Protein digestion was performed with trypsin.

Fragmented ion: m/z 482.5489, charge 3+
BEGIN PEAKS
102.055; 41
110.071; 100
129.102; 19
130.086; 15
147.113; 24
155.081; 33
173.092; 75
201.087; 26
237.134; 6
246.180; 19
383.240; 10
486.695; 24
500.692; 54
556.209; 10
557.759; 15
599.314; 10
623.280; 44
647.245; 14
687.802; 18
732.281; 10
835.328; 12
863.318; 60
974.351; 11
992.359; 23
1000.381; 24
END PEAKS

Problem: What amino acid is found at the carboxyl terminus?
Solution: K, that is, lysine.

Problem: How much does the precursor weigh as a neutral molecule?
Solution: M = (m/z − 1.00728) × 3 = 1444.625 Da.

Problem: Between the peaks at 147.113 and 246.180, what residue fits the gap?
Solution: With a residue mass of 99.068, valine (V) matches the gap of 99.067.

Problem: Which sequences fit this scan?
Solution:
  AEMDREDSEHVK: 99%

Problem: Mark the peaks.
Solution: E immonium = 102.06; H immonium = 110.07; y1-H2O = 129.10; y1-NH3 = 130.09; y1 = 147.11; a2 = 173.09; b2 = 201.09; internal-HV = 237.13; y2 = 246.18; y3 = 383.24; y9^2 = 557.76; y5 = 599.31; y10^2 = 623.28; y11^2 = 687.80